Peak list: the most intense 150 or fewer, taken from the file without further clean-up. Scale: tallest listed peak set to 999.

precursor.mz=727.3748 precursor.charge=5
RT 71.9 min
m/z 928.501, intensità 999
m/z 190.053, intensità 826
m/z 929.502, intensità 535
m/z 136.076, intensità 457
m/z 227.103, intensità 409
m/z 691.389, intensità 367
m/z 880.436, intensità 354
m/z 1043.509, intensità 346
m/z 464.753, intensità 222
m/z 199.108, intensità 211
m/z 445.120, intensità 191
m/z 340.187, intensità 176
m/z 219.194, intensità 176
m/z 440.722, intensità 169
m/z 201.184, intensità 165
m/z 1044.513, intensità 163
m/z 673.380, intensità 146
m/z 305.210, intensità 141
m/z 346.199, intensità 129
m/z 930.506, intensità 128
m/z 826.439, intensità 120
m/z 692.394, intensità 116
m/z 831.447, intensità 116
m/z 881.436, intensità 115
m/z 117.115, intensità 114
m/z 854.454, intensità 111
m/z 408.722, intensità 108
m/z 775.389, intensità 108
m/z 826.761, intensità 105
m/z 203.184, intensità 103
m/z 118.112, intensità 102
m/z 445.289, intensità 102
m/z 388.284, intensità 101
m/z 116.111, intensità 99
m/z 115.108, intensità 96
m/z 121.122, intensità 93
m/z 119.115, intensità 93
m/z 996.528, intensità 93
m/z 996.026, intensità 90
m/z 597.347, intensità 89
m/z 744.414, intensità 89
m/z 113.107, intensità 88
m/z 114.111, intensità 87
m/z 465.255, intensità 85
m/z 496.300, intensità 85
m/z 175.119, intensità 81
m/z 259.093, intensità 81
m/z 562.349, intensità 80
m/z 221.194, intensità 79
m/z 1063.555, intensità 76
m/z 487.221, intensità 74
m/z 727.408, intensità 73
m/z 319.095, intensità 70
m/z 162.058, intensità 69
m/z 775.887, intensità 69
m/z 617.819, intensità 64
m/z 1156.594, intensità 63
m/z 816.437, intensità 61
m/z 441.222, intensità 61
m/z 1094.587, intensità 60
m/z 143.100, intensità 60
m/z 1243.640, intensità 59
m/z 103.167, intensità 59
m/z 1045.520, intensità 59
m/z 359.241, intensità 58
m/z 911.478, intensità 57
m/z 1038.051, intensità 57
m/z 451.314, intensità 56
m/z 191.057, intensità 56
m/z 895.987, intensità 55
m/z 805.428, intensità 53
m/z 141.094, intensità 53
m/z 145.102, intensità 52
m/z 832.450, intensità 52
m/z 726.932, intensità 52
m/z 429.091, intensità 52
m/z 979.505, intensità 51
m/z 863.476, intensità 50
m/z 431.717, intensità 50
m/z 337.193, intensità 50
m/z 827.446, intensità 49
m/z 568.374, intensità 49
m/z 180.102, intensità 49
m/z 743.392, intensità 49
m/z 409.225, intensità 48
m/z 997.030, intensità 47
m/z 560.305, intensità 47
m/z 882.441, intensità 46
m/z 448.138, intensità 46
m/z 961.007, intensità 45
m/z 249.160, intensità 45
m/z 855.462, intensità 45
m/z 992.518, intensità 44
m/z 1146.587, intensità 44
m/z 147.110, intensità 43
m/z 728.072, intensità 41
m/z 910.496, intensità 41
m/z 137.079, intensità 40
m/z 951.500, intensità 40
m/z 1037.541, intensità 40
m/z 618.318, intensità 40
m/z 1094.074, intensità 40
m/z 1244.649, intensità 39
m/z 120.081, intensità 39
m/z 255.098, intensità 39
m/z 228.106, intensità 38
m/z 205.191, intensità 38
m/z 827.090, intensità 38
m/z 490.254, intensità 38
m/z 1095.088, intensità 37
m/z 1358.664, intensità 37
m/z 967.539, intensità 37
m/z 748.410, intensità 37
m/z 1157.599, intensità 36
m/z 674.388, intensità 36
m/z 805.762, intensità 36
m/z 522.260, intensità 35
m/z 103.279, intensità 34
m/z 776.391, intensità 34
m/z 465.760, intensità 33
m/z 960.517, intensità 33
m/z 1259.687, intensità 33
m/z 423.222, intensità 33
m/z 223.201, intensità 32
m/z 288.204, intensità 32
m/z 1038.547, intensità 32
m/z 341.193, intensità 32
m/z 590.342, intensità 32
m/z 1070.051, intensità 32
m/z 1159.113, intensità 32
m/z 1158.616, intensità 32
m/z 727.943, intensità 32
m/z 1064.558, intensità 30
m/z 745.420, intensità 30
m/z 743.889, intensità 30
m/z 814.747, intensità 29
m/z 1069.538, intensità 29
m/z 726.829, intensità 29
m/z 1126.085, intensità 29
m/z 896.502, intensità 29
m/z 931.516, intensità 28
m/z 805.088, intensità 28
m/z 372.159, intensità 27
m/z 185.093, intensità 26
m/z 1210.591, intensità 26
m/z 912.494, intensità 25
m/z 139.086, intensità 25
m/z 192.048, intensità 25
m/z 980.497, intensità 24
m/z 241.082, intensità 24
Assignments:
  175.119 y1
  288.204 y2
  359.241 y3
  496.300 y4
  597.347 y5
  744.414 y6
  831.447 y7
  928.501 y8
  464.753 y8++
  1243.640 y11
  1358.664 y12
  895.987 y13++
  960.517 y14++
  996.026 y15++
  1069.538 y16++
  1126.085 y17++
  190.053 b1
  319.095 b2
  448.138 b3
  880.436 b4
  440.722 b4++
  1043.509 b5
  522.260 b5++
  1156.594 b6
  910.496 y8-H2O
  911.478 y8-NH3
  951.500 y14-H2O++
  1037.541 y16-CH4SO++
  1094.074 y17-CH4SO++
  255.098 b2-CH4SO
  816.437 b4-CH4SO
  431.717 b4-H2O++
  979.505 b5-CH4SO
  162.058 a1
  185.093 int(PS)
  199.108 int(PE-CO)
  227.103 int(PE)
  241.082 int(EE-H2O)
  259.093 int(EE)
  340.187 int(LPE)
  487.221 int(PELM(+15.99))
  562.349 int(EK(+304.21))
  673.380 int(EEK(+304.21)-H2O)
  691.389 int(EEK(+304.21))
  748.410 int(AEK(+304.21)D)
  854.454 int(EEK(+304.21)Y)
  136.076 Imm-Y
  305.210 whole tag
  113.107 tag reporter
  114.111 tag reporter
  115.108 tag reporter
  116.111 tag reporter
  117.115 tag reporter
  118.112 tag reporter
  119.115 tag reporter
  121.122 tag reporter
  137.079 Imm-Y isotope
  191.057 b1 isotope
  228.106 int(PE) isotope
  341.193 int(LPE) isotope
  441.222 b4++ isotope
  465.255 y8++ isotope
  465.760 y8++ 2nd isotope
  674.388 int(EEK(+304.21)-H2O) isotope
  692.394 int(EEK(+304.21)) isotope
  745.420 y6 isotope
  832.450 y7 isotope
  855.462 int(EEK(+304.21)Y) isotope
  881.436 b4 isotope
  882.441 b4 2nd isotope
  896.502 y13++ isotope
  912.494 y8-NH3 isotope
  929.502 y8 isotope
  930.506 y8 2nd isotope
  931.516 y8 3rd isotope
  961.007 y14++ isotope
  980.497 b5-CH4SO isotope
  996.528 y15++ isotope
  997.030 y15++ 2nd isotope
  1038.051 y16-CH4SO++ isotope
  1038.547 y16-CH4SO++ 2nd isotope
  1044.513 b5 isotope
  1045.520 b5 2nd isotope
  1070.051 y16++ isotope
  1094.587 y17-CH4SO++ isotope
  1095.088 y17-CH4SO++ 2nd isotope
  1157.599 b6 isotope
  1158.616 b6 2nd isotope
  1244.649 y11 isotope
Sequence: (+42.01)-M(+15.99)EEK(+304.21)YLPELM(+15.99)AEK(+304.21)DSLDPSFTHALR
Probability: 99%
Molecular formula: C146[13C]14H254N38[15N]2O51S2; Calculated monoisotopic mass: 3631.8363 Da; Precursor error: +0.3 ppm; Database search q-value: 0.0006; From protein: KH domain-containing, RNA-binding, signal transduction-associated protein 3 (Khdrbs3, Q9JLP1); Position in protein: 1-25; Residues the ladder does not order: P7-E8, S15-D17

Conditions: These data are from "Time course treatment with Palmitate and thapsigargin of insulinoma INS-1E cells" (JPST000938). The specimen is from Rattus rattus. Sample details: material: INS-1E insulinoma cells; strain: INS-1E. Proteolysis was carried out with trypsin. Instrument used: LTQ Orbitrap Velos. Fragmentation used: HCD.